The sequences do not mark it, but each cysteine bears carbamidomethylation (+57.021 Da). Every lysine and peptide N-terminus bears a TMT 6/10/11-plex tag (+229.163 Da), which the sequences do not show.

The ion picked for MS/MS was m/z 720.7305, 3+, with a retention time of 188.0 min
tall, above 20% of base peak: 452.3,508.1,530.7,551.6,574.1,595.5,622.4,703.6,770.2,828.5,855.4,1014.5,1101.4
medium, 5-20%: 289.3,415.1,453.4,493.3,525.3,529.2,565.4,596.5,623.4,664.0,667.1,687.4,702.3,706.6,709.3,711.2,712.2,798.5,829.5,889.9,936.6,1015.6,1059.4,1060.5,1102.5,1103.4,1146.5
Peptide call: GLEWLWSPQIVGLYNR - firm
Modified residues: only the fixed ones | Elemental formula: C100[13C]4H155N24[15N]O25 | Monoisotopic mass: 2159.1730 Da | Matched intensity: 66% | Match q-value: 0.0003 | Neutral mass: 2159.170 Da
Identified fragments: 289.3 y2; 452.3 y3; 565.4 y4; 622.4 y5; 1059.4 y9; 530.7 y9^2; 1146.5 y10; 574.1 y10^2; 667.1 y11^2; 529.2 b3; 828.5 b5; 1014.5 b6; 1101.4 b7; 664.0 b9^2; 770.2 b11^2; 798.5 b12^2; 855.4 b13^2; 936.6 b14^2; 687.4 a4; 453.4 y3 M+1; 623.4 y5 M+1; 829.5 b5 M+1; 1015.6 b6 M+1; 1060.5 y9 M+1; 1102.5 b7 M+1

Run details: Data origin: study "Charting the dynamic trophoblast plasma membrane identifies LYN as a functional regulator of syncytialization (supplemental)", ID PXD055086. Organism(s): Homo sapiens. The study maps how the plasma membrane proteome of placental cytotrophoblasts changes as they fuse into syncytiotrophoblast. It uses peroxidase-catalyzed proximity biotinylation, streptavidin enrichment and quantitative proteomics across differentiation. This supplemental deposit holds a single run. Recorded for this sample: extract: streptavidin enrichment of proximity-biotinylated plasma membrane proteins. Proteins were subjected to digestion with trypsin. Instrument = Orbitrap Fusion Lumos; fragmentation = CID. Expect fragment mass errors of up to 0.5 m/z.